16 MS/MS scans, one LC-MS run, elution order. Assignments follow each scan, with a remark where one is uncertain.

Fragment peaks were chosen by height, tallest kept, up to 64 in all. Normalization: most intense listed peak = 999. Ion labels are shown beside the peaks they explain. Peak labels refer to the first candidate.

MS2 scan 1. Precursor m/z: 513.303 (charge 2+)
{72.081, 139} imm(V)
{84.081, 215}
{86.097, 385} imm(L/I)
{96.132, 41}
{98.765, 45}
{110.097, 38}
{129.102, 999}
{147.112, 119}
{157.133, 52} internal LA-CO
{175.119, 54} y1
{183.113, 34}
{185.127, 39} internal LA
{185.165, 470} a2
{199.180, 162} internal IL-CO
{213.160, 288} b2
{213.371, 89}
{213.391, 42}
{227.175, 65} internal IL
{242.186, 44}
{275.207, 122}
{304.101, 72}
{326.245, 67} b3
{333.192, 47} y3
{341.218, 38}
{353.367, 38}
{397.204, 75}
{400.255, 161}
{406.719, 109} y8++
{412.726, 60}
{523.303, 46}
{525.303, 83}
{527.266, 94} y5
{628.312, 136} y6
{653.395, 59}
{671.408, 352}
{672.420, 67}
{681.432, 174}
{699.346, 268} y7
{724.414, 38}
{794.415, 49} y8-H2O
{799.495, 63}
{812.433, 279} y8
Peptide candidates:
* VILATGHSAR selected as M+1 (confidence 0.99)
Molecular formula: C44H77N15O13; Bond coverage: 6 of 9; Stretches of unproven order: V1-I2, G6-H7, S8-A9

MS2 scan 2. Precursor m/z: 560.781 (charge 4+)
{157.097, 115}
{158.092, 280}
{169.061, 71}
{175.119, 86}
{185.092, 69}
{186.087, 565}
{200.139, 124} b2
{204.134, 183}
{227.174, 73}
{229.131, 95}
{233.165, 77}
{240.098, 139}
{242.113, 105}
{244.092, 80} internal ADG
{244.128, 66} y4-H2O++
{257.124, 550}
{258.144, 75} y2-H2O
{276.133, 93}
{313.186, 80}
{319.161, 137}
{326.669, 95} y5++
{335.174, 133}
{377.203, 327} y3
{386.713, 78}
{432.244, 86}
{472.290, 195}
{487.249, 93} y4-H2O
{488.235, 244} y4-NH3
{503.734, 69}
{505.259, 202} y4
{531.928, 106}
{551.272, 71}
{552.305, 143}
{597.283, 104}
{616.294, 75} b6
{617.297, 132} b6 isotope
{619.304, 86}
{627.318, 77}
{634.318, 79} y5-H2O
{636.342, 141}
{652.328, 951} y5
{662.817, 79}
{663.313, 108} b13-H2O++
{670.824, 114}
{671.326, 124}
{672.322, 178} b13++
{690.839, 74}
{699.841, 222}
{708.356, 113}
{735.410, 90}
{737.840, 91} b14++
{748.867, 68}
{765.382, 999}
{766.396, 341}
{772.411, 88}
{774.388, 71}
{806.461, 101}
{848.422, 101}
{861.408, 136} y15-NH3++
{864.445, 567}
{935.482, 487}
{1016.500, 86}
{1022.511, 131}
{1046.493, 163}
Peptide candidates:
* AKETADKLNEADGMIFQTEK selected as M+1 (confidence 0.90)
Molecular formula: C95H155N25O35S; Bond coverage: 7 of 19; Stretches of unproven order: A1-K2, E3-D6, K7-G13, T18-K20

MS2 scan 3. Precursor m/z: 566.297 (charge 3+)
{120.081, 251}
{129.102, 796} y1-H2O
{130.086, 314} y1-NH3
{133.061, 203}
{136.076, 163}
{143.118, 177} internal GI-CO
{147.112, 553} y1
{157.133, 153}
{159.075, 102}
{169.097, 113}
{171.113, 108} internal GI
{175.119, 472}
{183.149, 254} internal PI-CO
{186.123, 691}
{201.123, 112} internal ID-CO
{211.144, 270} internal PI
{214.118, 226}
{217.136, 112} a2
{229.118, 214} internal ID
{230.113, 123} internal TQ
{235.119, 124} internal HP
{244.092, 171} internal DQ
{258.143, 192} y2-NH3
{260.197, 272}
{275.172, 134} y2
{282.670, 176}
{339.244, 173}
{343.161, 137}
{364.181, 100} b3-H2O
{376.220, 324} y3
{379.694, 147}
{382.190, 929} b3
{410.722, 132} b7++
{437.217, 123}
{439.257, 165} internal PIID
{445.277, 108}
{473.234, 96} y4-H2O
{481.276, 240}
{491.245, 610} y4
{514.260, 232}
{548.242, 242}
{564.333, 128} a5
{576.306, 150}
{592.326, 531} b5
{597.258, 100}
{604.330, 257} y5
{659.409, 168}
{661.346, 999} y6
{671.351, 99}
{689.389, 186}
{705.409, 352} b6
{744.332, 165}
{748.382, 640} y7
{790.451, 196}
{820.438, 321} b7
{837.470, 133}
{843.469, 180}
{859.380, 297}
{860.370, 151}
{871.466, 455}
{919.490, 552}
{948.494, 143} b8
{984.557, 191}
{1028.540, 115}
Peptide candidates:
* MLHPIIDQSGIDTQK selected as M+1 (confidence 0.99)
Molecular formula: C73H122N20O24S; Bond coverage: 11 of 14; Stretches of unproven order: M1-H3, P4-I5

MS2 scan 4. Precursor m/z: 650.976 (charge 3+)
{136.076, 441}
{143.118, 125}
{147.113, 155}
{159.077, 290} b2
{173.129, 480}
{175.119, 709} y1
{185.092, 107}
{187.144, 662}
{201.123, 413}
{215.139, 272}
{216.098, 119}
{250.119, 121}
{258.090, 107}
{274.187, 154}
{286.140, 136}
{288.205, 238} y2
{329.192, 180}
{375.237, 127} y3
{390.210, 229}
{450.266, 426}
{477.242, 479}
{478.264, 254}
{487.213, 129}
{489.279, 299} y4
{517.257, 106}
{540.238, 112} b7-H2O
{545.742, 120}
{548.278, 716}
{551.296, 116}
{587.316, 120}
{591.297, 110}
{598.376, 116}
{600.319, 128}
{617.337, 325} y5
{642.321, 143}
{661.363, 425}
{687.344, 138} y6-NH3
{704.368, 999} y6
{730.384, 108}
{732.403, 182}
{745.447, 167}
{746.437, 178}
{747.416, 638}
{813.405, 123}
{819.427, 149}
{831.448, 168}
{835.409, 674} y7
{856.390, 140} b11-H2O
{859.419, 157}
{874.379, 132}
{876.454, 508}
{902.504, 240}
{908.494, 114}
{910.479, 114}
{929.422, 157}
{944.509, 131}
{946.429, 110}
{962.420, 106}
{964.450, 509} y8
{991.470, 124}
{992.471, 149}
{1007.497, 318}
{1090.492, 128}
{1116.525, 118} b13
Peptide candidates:
* ASN(deam)AGGVATSGLEMSQNSLR (confidence 0.90)
Molecular formula: C77H131N25O32S; Bond coverage: 9 of 19; Stretches of unproven order: A1-S2, N3-L12

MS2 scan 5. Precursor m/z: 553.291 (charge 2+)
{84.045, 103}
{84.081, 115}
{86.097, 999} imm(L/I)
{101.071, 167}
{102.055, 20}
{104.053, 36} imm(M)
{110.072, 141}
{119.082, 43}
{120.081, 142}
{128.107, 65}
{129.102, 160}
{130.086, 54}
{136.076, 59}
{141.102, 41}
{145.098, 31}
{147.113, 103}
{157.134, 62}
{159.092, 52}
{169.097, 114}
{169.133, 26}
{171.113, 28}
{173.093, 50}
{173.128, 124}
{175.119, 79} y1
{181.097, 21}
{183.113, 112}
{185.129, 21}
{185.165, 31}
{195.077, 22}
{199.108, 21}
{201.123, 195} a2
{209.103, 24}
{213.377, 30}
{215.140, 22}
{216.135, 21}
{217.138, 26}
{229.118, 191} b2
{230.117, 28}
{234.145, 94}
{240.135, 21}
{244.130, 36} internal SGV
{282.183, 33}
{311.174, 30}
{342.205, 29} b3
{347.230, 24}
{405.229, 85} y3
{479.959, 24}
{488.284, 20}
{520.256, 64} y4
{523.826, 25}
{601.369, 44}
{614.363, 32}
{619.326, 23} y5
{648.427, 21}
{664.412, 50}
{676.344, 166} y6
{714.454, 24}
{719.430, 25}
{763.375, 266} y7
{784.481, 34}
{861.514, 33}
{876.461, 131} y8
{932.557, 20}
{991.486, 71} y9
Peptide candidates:
* IDLSGVDVMR selected as M+1 (confidence 0.99)
Molecular formula: C46H81N13O16S; Bond coverage: 8 of 9; Stretches of unproven order: V8-M9

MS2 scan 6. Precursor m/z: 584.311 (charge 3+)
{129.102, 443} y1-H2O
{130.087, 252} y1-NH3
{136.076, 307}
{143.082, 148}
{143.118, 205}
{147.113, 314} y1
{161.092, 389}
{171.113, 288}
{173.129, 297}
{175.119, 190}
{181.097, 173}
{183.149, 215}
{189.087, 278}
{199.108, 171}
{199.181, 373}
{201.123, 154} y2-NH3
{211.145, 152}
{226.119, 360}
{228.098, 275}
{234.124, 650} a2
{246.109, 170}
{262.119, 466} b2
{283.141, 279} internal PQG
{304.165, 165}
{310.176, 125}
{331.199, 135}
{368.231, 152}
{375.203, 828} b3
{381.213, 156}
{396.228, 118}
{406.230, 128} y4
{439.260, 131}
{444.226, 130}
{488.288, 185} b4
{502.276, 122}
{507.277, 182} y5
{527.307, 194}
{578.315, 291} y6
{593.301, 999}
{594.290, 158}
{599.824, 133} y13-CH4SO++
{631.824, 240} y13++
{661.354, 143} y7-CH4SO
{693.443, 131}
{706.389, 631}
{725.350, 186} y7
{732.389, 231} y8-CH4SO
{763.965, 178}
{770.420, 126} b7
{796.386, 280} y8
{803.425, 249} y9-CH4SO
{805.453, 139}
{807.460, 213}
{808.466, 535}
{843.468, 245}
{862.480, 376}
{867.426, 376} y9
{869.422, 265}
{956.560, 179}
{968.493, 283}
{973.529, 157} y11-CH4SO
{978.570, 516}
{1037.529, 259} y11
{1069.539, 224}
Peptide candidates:
* NFLIPQGLAAM(ox)ATTSAK selected as M+1 (confidence 0.99)
Molecular formula: C77H128N20O24S; Bond coverage: 12 of 16; Stretches of unproven order: N1-F2, P5-Q6, T14-A16

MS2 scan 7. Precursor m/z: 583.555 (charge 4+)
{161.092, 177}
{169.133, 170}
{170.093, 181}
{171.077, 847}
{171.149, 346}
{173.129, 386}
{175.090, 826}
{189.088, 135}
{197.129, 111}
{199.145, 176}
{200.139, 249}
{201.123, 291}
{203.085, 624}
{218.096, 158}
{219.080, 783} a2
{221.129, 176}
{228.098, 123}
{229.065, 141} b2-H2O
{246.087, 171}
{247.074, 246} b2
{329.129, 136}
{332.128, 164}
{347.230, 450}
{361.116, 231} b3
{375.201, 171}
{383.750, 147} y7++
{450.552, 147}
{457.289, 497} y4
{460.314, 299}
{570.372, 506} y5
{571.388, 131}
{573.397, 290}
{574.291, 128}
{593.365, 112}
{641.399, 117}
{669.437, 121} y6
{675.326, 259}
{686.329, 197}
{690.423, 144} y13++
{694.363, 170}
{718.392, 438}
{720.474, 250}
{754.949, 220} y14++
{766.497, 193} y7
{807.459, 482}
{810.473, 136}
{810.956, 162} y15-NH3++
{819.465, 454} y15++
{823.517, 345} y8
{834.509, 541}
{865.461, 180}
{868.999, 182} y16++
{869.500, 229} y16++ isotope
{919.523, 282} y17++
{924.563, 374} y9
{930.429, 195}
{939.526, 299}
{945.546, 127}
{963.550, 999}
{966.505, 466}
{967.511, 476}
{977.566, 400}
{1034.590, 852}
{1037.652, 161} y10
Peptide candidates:
* DMNMTVEEVDKLTGPVIGRPK selected as M+2 (confidence 0.99)
Molecular formula: C99H169N27O33S2; Bond coverage: 14 of 20; Stretches of unproven order: D1-M2, V9-K11, G18-K21

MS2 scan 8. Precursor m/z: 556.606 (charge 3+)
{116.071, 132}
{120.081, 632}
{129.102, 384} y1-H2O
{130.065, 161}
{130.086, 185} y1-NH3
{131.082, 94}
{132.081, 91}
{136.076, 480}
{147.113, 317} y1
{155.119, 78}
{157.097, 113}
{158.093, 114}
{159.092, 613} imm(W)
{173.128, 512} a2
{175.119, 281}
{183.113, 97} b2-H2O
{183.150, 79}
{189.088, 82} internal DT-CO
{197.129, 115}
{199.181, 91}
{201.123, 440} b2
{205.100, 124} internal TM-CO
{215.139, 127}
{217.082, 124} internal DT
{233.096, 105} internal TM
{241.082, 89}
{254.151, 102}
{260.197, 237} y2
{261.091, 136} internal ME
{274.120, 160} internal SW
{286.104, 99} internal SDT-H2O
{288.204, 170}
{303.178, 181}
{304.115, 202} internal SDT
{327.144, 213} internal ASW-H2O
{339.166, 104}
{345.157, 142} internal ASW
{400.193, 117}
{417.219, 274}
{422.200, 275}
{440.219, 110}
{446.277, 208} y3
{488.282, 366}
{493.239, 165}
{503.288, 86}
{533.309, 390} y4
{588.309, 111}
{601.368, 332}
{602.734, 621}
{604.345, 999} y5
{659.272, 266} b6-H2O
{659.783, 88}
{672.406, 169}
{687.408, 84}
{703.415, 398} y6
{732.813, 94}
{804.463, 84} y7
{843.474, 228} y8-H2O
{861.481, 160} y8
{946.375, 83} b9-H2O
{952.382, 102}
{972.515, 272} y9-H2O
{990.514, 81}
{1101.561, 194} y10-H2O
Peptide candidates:
* LSDTMEEGTVASWLK selected as M+1 (confidence 0.99)
Molecular formula: C72H115N17O26S; Bond coverage: 9 of 14; Stretches of unproven order: L1-S2, D3-E7

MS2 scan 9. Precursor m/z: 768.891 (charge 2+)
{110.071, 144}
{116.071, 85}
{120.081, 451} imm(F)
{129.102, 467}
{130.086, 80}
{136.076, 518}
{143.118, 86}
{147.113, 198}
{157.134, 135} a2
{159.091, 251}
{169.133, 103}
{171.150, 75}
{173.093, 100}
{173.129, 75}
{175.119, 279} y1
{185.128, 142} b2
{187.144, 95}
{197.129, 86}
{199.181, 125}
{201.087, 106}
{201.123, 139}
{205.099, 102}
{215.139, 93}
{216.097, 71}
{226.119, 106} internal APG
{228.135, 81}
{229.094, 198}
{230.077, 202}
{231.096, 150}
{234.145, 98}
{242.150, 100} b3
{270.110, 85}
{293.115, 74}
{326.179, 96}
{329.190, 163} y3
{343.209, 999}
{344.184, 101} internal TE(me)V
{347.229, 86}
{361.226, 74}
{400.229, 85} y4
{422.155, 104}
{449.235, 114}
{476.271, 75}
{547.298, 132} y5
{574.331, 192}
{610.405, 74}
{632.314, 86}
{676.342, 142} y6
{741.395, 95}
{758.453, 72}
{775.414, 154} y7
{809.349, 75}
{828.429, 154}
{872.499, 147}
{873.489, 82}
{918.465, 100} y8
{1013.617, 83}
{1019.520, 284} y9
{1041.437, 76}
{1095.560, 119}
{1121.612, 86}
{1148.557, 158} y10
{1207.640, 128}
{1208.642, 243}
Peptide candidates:
* LAGFETE(me)VEFAPGR (confidence 0.90)
Molecular formula: C70H105N17O22; Bond coverage: 11 of 13; Stretches of unproven order: L1-A2, P12-G13

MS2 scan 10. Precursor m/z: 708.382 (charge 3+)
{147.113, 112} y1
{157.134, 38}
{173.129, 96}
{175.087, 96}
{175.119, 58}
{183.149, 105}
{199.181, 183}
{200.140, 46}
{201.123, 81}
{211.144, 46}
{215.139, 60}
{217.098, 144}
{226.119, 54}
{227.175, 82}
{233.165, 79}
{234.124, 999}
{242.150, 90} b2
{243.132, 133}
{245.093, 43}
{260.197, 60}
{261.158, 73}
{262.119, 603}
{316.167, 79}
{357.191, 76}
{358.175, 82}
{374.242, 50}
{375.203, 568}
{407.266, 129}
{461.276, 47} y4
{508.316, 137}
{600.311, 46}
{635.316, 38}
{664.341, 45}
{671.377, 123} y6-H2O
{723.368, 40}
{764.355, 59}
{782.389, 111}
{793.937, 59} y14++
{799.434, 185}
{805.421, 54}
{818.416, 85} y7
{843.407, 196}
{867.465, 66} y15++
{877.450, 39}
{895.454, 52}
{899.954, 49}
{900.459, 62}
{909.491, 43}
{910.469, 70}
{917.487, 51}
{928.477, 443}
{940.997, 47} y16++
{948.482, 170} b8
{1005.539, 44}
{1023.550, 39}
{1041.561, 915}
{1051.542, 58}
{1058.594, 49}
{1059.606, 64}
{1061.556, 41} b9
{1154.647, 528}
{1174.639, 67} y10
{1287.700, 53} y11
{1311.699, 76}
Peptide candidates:
* IQM(ox)FAEVLLDKEIDNLSK selected as M+1 (confidence 0.70)
* something unlisted (confidence 0.30)

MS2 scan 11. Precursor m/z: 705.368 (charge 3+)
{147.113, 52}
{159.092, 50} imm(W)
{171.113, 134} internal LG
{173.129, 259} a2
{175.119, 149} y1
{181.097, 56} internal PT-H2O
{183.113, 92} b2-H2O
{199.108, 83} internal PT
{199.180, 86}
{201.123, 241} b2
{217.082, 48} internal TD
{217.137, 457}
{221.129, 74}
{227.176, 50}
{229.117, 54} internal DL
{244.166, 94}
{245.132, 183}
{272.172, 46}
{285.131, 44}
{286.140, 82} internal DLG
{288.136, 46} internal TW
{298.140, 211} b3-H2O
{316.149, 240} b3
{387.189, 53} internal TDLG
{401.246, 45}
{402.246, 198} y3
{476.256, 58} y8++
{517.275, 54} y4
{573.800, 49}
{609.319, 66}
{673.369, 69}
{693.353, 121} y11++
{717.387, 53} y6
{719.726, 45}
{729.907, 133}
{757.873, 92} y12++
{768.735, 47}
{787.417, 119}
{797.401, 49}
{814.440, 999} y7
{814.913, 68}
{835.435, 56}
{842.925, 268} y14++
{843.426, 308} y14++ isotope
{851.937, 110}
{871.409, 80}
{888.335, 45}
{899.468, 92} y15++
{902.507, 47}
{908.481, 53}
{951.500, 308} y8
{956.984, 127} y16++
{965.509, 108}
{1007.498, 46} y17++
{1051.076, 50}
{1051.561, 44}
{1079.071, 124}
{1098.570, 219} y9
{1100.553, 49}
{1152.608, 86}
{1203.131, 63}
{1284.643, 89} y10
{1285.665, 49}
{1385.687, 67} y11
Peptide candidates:
* VTDLGLETWFHPTVDVQR selected as M+1 (confidence 0.99)
Molecular formula: C96H145N25O29; Bond coverage: 14 of 17; Stretches of unproven order: G5-L6, T13-V14, V16-Q17

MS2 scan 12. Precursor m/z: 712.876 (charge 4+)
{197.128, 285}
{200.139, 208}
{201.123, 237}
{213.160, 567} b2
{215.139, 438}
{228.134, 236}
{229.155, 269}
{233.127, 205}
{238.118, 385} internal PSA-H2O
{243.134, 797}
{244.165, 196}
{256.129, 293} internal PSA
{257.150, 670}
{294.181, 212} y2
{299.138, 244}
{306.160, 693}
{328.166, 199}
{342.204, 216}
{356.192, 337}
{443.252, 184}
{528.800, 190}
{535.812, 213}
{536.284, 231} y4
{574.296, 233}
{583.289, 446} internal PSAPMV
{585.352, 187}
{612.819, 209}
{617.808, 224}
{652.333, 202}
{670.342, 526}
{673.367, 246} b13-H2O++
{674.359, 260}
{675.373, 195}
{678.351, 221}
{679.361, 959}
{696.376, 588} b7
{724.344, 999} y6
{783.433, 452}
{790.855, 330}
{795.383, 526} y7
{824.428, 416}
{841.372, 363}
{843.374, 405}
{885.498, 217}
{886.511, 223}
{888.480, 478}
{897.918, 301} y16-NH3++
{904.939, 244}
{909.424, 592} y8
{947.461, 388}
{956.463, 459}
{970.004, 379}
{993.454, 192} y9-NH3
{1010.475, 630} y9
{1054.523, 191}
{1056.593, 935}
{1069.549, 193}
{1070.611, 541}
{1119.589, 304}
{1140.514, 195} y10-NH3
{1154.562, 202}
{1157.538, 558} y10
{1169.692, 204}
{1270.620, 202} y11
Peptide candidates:
* IVPSAPMVIKDDPTLLFTNAGMNQFK selected as M+1 (confidence 0.90)
Molecular formula: C129H207N31O37S2; Bond coverage: 10 of 25; Stretches of unproven order: I1-V2, P3-M7, V8-L15, G21-M22, N23-Q24, F25-K26

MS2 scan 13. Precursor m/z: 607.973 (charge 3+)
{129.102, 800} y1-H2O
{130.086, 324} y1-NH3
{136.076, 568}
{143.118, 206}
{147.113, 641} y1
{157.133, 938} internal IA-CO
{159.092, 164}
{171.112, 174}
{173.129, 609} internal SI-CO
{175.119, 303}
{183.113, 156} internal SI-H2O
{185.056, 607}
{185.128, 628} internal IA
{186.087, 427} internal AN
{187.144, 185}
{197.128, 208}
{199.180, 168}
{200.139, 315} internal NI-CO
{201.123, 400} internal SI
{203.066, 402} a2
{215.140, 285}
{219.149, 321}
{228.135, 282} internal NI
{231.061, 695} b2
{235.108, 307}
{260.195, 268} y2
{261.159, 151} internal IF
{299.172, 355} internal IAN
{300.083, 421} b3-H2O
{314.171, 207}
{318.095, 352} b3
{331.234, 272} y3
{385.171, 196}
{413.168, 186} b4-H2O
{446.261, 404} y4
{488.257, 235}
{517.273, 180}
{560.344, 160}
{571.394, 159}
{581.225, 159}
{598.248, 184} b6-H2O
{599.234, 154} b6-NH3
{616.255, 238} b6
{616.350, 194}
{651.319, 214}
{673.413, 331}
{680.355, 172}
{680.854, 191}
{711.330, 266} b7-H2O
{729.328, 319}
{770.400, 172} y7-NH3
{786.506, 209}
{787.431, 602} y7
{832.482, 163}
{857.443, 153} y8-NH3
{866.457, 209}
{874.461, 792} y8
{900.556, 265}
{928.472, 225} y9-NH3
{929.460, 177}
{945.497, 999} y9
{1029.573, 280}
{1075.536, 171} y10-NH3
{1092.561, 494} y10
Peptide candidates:
* DDSIANIFASNNIDAIK selected as M+1 (confidence 0.99)
Molecular formula: C78H125N21O29; Bond coverage: 11 of 16; Stretches of unproven order: I4-N6, N11-I13

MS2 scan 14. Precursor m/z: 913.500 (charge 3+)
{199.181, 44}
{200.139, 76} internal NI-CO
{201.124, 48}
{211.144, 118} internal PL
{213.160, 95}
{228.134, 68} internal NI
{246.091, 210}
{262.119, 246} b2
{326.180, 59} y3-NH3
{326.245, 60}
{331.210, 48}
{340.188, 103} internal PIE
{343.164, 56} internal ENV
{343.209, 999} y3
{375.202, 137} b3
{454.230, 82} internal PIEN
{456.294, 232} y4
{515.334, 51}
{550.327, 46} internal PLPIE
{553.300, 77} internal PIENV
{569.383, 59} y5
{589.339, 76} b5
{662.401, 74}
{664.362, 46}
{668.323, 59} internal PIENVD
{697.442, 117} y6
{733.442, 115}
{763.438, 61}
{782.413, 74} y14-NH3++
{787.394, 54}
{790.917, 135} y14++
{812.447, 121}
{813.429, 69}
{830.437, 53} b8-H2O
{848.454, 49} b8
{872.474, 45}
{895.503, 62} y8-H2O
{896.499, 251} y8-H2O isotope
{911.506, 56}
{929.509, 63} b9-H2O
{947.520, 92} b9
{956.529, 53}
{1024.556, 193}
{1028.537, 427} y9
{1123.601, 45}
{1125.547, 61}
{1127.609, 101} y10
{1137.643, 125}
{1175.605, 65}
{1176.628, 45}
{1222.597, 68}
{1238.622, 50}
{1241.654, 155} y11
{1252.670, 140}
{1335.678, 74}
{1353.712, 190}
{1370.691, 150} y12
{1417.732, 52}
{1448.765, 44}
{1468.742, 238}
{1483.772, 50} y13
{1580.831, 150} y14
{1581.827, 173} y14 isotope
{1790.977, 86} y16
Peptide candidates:
* FNILTSTAVPLPIENVDTDQIIPAR selected as M+1 (confidence 0.99)
Molecular formula: C123H201N31O39; Bond coverage: 15 of 24; Stretches of unproven order: F1-N2, L4-T5, S6-A8, P10-L11, D17-D19, P23-R25

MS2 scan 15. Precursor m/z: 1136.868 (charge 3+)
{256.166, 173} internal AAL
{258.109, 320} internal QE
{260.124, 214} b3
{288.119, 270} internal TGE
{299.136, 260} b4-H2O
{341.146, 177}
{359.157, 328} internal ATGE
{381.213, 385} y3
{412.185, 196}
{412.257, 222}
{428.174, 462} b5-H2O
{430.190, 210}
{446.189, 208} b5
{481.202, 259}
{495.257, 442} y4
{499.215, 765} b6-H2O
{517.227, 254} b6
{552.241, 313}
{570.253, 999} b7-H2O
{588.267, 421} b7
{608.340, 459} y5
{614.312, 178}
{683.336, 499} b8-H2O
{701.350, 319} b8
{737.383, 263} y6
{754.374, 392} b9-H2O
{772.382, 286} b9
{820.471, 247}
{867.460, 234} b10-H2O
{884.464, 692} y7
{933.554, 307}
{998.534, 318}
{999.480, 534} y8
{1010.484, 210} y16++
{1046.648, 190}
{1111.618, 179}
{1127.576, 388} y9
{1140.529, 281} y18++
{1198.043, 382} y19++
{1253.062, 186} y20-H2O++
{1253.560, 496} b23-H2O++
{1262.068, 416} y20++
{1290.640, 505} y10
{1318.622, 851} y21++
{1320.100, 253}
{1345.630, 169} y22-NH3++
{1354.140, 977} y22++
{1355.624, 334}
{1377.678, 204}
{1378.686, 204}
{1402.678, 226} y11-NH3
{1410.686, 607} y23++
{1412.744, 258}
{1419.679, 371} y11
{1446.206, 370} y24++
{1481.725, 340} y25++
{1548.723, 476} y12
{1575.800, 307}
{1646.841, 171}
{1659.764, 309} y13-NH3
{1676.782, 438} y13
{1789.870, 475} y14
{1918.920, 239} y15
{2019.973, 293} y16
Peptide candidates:
* SATGEAALALQDEMTELQEEYKDFELNYAK selected as M+1 (confidence 0.99)
Molecular formula: C148H227N35O55S; Bond coverage: 23 of 29; Stretches of unproven order: S1-T3, G4-E5, E13-M14, Y28-K30

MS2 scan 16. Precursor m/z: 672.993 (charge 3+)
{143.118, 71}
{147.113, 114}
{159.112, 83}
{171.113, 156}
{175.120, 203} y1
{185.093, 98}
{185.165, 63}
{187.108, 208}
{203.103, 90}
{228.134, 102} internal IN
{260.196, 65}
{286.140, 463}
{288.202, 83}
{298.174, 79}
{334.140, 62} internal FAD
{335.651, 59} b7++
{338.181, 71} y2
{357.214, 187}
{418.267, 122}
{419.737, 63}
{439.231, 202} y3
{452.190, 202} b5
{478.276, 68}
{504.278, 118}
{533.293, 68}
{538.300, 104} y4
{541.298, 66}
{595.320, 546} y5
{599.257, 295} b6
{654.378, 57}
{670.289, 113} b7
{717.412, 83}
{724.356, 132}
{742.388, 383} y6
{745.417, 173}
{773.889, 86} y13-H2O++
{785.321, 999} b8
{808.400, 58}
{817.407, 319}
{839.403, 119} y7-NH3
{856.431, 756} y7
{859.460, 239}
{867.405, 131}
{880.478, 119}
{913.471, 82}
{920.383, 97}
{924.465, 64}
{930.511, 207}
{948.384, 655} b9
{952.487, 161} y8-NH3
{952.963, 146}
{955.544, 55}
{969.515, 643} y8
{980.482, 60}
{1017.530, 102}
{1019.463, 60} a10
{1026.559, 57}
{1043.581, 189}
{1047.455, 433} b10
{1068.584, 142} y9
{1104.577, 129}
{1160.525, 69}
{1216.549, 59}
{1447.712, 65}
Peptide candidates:
* HGDAAFADYVINFGVTYR selected as M+1 (confidence 0.99)
Molecular formula: C93H130N24O27; Bond coverage: 13 of 17; Stretches of unproven order: H1-A5

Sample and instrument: The sample was obtained from Maribacter sp. MAR_2009_72. Experimental condition: strain: MAR_2009_72 (DSM 29384); material: cells; medium: HaHa_100V with 0.3 g/L casamino acids; treatment: galactose; dose: 2 g/L; time: harvest at OD600 0.25. Proteolysis: trypsin. The spectra come from Q Exactive HF, and fragmentation was by HCD.